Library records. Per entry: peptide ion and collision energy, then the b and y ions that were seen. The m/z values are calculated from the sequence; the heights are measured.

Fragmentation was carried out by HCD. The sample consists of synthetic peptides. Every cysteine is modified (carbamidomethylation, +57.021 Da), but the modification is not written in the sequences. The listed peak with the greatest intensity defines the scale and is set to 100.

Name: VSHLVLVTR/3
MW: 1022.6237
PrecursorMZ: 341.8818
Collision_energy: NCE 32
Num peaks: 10
175.12 100 y1
276.17 62 y2
324.17 65 b3
375.24 77 y3
419.27 8 y7(2+)
437.25 49 b4
488.32 54 y4
536.32 15 b5
587.39 39 y5
700.47 47 y6

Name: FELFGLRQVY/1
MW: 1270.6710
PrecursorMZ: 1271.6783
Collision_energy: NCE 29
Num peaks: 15
182.08 2 y1
277.12 13 b2
390.20 16 b3
409.21 2 y3
565.31 9 y4
594.29 11 b5
678.39 5 y5
707.38 12 b6
735.41 9 y6
863.48 60 b7
882.48 7 y7
991.54 19 b8
995.57 100 y8
1090.60 40 b9
1124.61 3 y9

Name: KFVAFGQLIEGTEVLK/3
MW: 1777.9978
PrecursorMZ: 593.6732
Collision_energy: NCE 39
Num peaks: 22
147.11 32 y1
260.20 48 y2
276.17 6 b2
297.18 3 b5(2+)
325.69 4 b6(2+)
359.27 27 y3
375.24 19 b3
389.72 2 b7(2+)
446.28 34 b4
488.31 15 y4
589.36 11 y5
593.34 49 b5
593.84 3 y11(2+)
646.38 68 y6
650.37 23 b6
760.41 8 b14(2+)
775.42 100 y7
778.42 92 b7
888.50 41 y8
891.51 45 b8
1001.59 8 y9
1004.59 2 b9

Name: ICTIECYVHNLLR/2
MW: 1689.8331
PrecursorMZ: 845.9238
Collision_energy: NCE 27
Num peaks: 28
175.12 24 y1
274.12 46 b2
288.20 15 y2
375.17 43 b3
401.29 12 y3
488.25 8 b4
515.33 36 y4
537.78 5 y8(2+)
602.30 9 y9(2+)
617.30 7 b5
652.39 67 y5
658.84 18 y10(2+)
709.37 68 y11(2+)
751.46 34 y6
758.87 3 b12(2+)
777.33 2 b6
789.38 90 y12(2+)
914.52 33 y7
1039.46 8 b8
1074.55 69 y8
1176.52 15 b9
1203.59 100 y9
1290.56 8 b10
1316.68 39 y10
1403.64 8 b11
1417.73 68 y11
1516.73 11 b12
1577.76 2 y12

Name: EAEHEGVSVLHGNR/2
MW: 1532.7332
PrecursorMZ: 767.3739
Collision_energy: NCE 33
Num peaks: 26
175.12 11 y1
201.09 5 b2
289.16 2 y2
330.13 2 b3
346.18 29 y3
467.19 25 b4
483.24 30 y4
534.28 2 y10(2+)
596.23 26 b5
596.33 26 y5
602.81 62 y11(2+)
653.25 11 b6
667.33 10 y12(2+)
695.39 12 y6
702.85 8 y13(2+)
752.32 17 b7
782.43 66 y7
839.35 4 b8
881.50 14 y8
938.52 100 y9
1051.51 6 b10
1067.56 65 y10
1188.56 4 b11
1204.62 13 y11
1333.66 2 y12
1359.63 2 b13

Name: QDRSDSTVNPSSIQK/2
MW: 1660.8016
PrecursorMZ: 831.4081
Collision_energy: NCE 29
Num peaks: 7
275.17 25 y2
602.25 25 b5
659.37 50 y6
773.42 25 y7
889.40 50 b8
1003.44 100 b9
1387.64 25 b13

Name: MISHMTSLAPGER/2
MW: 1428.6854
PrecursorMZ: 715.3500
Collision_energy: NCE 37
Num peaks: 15
175.12 49 y1
245.13 6 b2
332.16 4 b3
451.22 6 b8(2+)
458.24 38 y4
469.22 17 b4
529.27 26 y5
549.77 6 y10(2+)
600.26 5 b5
642.36 14 y6
729.39 49 y7
830.44 100 y8
961.48 96 y9
1098.54 11 y10
1185.57 19 y11

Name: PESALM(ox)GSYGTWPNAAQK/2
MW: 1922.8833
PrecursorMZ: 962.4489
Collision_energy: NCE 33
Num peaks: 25
147.11 6 y1
227.10 23 b2
275.17 10 y2
314.13 23 b3
346.21 15 y3
385.17 24 b4
417.25 10 y4
498.26 14 b5
531.29 7 y5
628.34 100 y6
645.29 7 b6
702.31 2 b7
789.34 4 b8
814.42 21 y7
915.47 6 y8
952.41 2 b9
972.49 23 y9
1009.43 2 b10
1110.48 3 b11
1135.55 14 y10
1222.59 8 y11
1279.61 27 y12
1296.56 5 b12
1426.64 8 y13
1539.73 3 y14